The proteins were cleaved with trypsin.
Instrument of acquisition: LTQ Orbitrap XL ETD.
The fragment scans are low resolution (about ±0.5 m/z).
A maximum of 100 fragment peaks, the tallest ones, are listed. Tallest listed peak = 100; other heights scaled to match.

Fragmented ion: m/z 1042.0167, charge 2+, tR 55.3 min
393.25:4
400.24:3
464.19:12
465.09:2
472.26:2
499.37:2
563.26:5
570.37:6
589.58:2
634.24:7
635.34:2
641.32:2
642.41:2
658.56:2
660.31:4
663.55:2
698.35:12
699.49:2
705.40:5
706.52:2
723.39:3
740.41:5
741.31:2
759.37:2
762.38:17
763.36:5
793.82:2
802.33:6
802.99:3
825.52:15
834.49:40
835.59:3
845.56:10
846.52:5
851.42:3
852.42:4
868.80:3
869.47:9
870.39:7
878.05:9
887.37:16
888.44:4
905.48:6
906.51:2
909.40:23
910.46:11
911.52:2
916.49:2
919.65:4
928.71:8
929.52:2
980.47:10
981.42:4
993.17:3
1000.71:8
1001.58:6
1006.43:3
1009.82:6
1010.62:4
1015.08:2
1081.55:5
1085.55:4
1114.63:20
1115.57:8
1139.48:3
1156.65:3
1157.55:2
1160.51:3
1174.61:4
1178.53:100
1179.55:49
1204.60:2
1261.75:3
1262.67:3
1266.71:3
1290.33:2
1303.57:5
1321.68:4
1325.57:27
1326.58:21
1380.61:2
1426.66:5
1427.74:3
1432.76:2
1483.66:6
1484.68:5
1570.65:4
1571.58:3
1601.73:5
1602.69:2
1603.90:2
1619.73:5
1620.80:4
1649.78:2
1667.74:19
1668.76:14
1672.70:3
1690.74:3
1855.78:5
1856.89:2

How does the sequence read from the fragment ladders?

The precursor ion at m/z 1042.0167 carries charge 2+, so its neutral mass is 2082.019 Da.

y series, C-terminal residue first, counted from water plus a proton (19.018):
y 393.25: +374.23 = a stretch that the mass alone does not identify
y 464.19: +70.94 = A
y 563.26: +99.07 = V
y 634.24: +70.98 = A
y 705.40: +71.16 = A
y 762.38: +56.98 = G
y 909.40: +147.02 = F
y 980.47: +71.07 = A
y 1081.55: +101.08 = T
y 1178.53: +96.98 = P
y 1325.57: +147.04 = F
y 1426.66: +101.09 = T
y 1483.66: +57.00 = G
y 1570.65: +86.99 = S
y 1667.74: +97.09 = P
y 1855.78: +188.04 = tentatively G + M, or S + T, order unknown
Taking the last y ion from MH+ leaves 227.25 = tentatively A + R, or K/Q + V, or L/I + N, order unknown

b series, reading in from the N-terminus, initial value a proton (1.007):
b 905.48: +904.47 = a stretch that the mass alone does not identify
b 1174.61: +269.13 = tentatively L/I + R, order unknown
b 1321.68: +147.07 = F
b 1619.73: +298.05 = a stretch that the mass alone does not identify
b 1690.74: +71.01 = A
Between the last b ion and the whole peptide (MH+ - H2O): 374.28 = a stretch that the mass alone does not identify

So far the sequence reads (227.25 Da)(188.04 Da)PSGTFPTAFGAAVA(374.23 Da), with masses in place of the unread parts.

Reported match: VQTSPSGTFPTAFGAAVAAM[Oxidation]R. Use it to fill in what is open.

227.25 = VQ (calculated 227.127)
188.04 = TS (calculated 188.080)
374.23 = AM[Oxidation]R (calculated 374.174)
Peptide mass: 2082.020 Da (calculated).

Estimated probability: 0.99
Interpreted peaks: 393.25: y3; 464.19: y4; 465.09: y4 isotope; 563.26: y5; 634.24: y6; 635.34: y6 isotope; 705.40: y7; 706.52: y7 isotope; 740.41: b8-H2O; 762.38: y8; 763.36: y8 isotope; 825.52: y17-H2O++; 834.49: y17++; 878.05: y18++; 887.37: b9-H2O; 905.48: b9; 906.51: b9 isotope; 909.40: y9; 910.46: y9 isotope; 980.47: y10; 981.42: y10 isotope; 1081.55: y11; 1085.55: b11-H2O; 1160.51: y12-H2O; 1174.61: b12; 1178.53: y12; 1179.55: y12 isotope; 1303.57: b13-H2O; 1321.68: b13; 1325.57: y13; 1326.58: y13 isotope; 1426.66: y14; 1427.74: y14 isotope; 1483.66: y15; 1484.68: y15 isotope; 1570.65: y16; 1571.58: y16 isotope; 1601.73: b17-H2O; 1619.73: b17; 1620.80: b17 isotope; 1649.78: y17-H2O; 1667.74: y17; 1668.76: y17 isotope; 1672.70: b18-H2O; 1690.74: b18; 1855.78: y19; 1856.89: y19 isotope